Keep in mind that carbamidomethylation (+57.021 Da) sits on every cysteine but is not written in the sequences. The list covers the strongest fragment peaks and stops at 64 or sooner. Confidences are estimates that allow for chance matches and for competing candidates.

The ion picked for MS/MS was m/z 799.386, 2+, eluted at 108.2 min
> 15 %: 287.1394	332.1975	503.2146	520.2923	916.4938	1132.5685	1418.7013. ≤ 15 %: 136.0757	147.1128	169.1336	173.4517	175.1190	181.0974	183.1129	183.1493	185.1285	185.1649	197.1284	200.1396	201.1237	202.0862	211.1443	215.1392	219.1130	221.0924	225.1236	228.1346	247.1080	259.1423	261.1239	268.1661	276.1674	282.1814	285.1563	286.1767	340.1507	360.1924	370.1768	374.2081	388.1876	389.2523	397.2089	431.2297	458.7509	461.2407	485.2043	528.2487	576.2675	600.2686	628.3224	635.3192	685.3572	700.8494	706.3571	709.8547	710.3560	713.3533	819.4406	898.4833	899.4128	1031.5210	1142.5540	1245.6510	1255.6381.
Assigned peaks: 175.12 (y1 +R), 276.17 (y2 +T), 389.25 (y3 +L), 520.29 (y4 +M), 635.32 (y5 +D), 706.36 (y6 +A), 819.44 (y7 +I), 916.49 (y8 +P), 458.75 (y8^2+), 1031.52 (y9 +D), 1132.57 (y10 +T), 1245.65 (y11 +L), 259.14 (y2-17), 898.48 (y8-18), 183.15 (int. PI-28), 185.13 (int. IA), 197.13 (int. LT-18), 211.14 (int. PI), 215.14 (int. LT), 282.18 (int. PIA), 397.21 (int. DPIA), 528.25 (int. PIADM), 136.08 (imm Y)
Sequence: [+42.0106]-M[+15.9949]YLTDPIADMLTR (prob. 99%)
Monoisotopic mass: 1596.7528 Da
Intensity explained: 50%
Bond coverage: 11 of 12
Protein match: Small ribosomal subunit protein uS8 (rpsH, Q8RIH0)
Residues: 1-13
Taxon: Fusobacterium nucleatum
Observed mass: 1596.757 Da
Order taken from the database: M1-Y2

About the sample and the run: Sample species: Fusobacterium nucleatum subsp. nucleatum ATCC 23726. Experimental condition: strain: ATCC 23726; material: cells; genome: NZ_CP028109.1. Protein digestion was performed with trypsin. Instrument used: Orbitrap Fusion. Fragmentation used: HCD.